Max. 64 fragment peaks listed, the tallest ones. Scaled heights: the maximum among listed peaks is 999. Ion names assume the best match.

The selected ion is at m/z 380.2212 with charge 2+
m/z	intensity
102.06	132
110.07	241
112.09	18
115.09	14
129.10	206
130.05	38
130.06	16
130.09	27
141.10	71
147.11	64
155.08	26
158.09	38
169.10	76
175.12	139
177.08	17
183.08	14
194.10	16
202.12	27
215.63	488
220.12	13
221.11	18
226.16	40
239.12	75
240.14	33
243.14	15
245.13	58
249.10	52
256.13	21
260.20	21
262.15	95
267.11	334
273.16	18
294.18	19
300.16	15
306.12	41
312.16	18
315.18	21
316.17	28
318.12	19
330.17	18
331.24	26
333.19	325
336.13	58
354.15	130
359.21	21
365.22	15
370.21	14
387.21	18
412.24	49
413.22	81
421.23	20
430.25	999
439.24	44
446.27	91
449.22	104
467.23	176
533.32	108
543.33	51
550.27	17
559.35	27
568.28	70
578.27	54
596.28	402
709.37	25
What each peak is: 147.11 y1 +K; 260.20 y2 +L; 331.24 y3 +A; 446.27 y4 +D; 559.35 y5 +I; 129.10 y1-H2O; 130.09 y1-NH3; 183.08 b2-H2O; 102.06 a1
Proposed peptide: EAIDALK
ID confidence: 90%
Chemical formula: C33H58N8O12
Intensity explained: 11%
Stretches of unproven order: E1-A2

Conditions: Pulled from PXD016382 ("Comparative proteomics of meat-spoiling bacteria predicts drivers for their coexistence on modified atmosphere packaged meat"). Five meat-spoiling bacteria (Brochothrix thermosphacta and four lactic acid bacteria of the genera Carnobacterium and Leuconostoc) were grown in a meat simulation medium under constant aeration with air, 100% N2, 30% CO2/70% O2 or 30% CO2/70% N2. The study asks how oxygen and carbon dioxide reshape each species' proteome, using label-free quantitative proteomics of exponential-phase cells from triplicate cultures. Conditions of this sample: material: bacterial cells; medium: meat simulation medium; time: exponential growth phase. The proteins were cleaved with trypsin. Peptides were fragmented with HCD and the spectra were recorded on Q Exactive HF-X.